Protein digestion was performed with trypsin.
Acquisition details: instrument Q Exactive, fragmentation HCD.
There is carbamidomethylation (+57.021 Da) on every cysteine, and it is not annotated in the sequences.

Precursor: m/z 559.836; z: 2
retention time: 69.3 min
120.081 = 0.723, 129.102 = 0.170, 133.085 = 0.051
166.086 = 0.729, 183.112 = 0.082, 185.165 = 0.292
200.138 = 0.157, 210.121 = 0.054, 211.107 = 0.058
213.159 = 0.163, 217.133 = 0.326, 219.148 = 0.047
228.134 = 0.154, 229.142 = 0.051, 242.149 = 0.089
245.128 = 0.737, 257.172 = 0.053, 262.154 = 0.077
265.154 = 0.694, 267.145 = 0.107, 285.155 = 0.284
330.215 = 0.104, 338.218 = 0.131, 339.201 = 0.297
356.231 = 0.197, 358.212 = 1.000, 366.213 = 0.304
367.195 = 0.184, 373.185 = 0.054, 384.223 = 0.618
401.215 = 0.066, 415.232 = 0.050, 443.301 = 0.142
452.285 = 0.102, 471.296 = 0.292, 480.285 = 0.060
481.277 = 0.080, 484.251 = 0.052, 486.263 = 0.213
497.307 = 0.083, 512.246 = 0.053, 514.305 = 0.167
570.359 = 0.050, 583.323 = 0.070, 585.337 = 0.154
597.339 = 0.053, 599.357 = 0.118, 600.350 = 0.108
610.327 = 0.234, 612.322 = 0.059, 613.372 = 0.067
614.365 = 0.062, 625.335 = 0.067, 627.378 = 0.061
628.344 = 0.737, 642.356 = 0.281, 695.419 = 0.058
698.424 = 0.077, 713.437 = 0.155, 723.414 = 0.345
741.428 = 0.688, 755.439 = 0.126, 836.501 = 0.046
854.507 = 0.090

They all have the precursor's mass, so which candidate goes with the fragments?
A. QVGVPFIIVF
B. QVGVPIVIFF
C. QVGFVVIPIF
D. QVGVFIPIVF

A; QVGVPFIIVF.

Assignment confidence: near certain
Matched peaks: 120.081 (imm. F); 166.086 (y1); 185.165 (int. IV-CO); 200.138 (a2); 210.121 (b2-H2O); 211.107 (b2-NH3); 213.159 (int. IV); 217.133 (int. PF-CO); 228.134 (b2); 245.128 (int. PF); 265.154 (y2); 267.145 (b3-H2O); 285.155 (b3); 356.231 (a4); 358.212 (int. PFI); 366.213 (b4-H2O); 367.195 (b4-NH3); 384.223 (b4); 401.215 (int. GVPF); 471.296 (int. PFII); 481.277 (b5); 600.350 (a6); 628.344 (b6); 713.437 (a7); 723.414 (b7-H2O); 741.428 (b7); 836.501 (b8-H2O); 854.507 (b8)